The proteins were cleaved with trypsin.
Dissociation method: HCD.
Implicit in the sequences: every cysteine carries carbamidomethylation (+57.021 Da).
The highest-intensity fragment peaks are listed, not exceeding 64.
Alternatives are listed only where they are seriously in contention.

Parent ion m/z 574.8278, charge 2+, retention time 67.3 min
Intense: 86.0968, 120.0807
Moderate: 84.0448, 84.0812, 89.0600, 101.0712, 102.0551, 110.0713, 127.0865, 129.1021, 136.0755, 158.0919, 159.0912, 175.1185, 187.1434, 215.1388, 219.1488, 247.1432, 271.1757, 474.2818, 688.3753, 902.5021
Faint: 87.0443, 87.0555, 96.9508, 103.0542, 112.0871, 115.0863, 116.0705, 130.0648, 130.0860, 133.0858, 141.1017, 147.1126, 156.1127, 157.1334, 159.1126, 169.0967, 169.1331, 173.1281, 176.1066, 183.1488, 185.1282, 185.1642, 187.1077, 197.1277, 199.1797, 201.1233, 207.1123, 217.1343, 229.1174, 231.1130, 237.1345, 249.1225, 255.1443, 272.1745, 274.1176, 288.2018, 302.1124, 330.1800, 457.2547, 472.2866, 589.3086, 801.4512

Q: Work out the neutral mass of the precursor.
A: (m/z − 1.00728) × 2 = 1147.641 Da.

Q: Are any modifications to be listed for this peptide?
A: No, none.

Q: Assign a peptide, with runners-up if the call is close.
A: VFTIVDWLR (prob. 99%)

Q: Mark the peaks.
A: immonium F (120.0807), immonium L/I (86.0968), y1+ (175.1185), a2+ (219.1488), y3+ (474.2818), immonium W (159.0912), int(TI-CO) (187.1434), b2+ (247.1432), int(TI) (215.1388), y1-NH3+ (158.0919), y5+ (688.3753), y2-NH3+ (271.1757), y7+ (902.5021), int(TI-H2O) (197.1277), y4+ (589.3086), int(FT) (249.1225), int(DW) (302.1124), immonium R-NH3 (112.0871), y6+ (801.4512), y2+ (288.2018), int(DW-CO) (274.1176), b3-H2O+ (330.1800), int(FT-H2O) (231.1130), y3-NH3+ (457.2547)